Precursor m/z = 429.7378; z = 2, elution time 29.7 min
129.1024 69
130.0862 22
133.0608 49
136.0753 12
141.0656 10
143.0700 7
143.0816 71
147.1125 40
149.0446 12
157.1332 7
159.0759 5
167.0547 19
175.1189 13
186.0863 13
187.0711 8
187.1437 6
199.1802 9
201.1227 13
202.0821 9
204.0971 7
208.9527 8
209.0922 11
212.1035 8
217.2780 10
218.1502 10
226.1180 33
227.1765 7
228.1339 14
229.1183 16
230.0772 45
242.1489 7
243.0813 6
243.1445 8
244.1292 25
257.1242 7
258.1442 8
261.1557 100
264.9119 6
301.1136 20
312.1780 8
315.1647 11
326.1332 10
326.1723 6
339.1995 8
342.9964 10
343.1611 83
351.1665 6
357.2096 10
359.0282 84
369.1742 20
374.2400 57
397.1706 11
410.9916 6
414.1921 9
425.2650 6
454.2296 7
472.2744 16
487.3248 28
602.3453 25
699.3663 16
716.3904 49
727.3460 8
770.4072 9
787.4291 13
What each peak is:
- y1-H2O, 129.10
- y1-NH3, 130.09
- b2, 143.08
- y1, 147.11
- y2-H2O, 243.14
- y2-NH3, 244.13
- b3, 257.12
- y2, 261.16
- int. AND, 301.11
- int. NDL, 343.16
- y3-NH3, 357.21
- y3, 374.24
- y4, 487.32
- y5, 602.35
- y6-NH3, 699.37
- y6, 716.39
- y7-NH3, 770.41
- y7, 787.43
Suggested sequence: AANDLLNK
Confidence: 99%
Alternatives: -
Mods: none
Molecular formula: C36H63N11O13
Monoisotopic mass: 857.4607 Da
Mass error: +0.4 ppm
Bonds covered: 7 of 7
Organism: Aspergillus fumigatus
Order not fixed by the main ion series: none

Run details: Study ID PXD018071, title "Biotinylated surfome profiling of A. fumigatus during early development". Source organism: Aspergillus fumigatus CEA10. Recorded for this sample: strain: CEA10; extract: SDS buffer extract. Protease used: trypsin. Data were collected on Q Exactive HF.